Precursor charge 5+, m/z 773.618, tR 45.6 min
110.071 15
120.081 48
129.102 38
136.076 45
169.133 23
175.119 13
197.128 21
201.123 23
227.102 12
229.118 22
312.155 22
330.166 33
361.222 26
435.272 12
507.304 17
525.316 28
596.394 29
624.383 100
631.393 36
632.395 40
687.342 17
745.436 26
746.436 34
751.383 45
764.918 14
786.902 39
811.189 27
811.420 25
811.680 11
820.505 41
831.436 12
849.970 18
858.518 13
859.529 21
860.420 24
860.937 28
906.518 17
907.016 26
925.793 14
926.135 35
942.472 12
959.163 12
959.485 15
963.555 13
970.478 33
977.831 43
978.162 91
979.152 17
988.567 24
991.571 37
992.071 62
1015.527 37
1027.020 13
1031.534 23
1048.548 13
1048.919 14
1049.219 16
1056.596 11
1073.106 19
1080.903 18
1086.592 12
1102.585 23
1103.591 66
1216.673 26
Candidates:
1. RLPASVPVLGVC(pam)LGHQLLGYFAGAEVSRAPYVMHGK (35%)
Ions assigned: imm H 110.071 | imm F 120.081 | y1-H2O 129.102 | imm Y 136.076 | int. VP-CO 169.133 | b3-H2O 2+ 175.119 | int. VP 197.128 | int. EV-CO 201.123 | int. EV 229.118 | b7 2+ 361.222 | b5-H2O 507.304 | b5 525.316 | b6 624.383 | y14 2+ 751.383 | y15 2+ 786.902 | b8 820.505 | b16 2+ 849.970 | b17 2+ 906.518 | b17 2+ 13C 907.016 | y25 3+ 925.793 | y25 3+ 13C 926.135 | y18 2+ 970.478 | y27 3+ 977.831 | y27 3+ 13C 978.162 | b19 2+ 991.571 | b19 2+ 13C 992.071 | y28 3+ 1015.527 | y19 2+ 1027.020 | y29 3+ 1048.548 | b20 2+ 1073.106 | y30 3+ 1080.903

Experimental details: Organism: Akkermansia muciniphila ATCC BAA-835. Sample conditions: strain: MucT (ATCC BAA-835); material: cells; medium: basal medium; treatment: vehicle control; time: 21 h. The sample was digested using trypsin. Spectra were acquired by HCD fragmentation; the instrument was Orbitrap Exploris 480.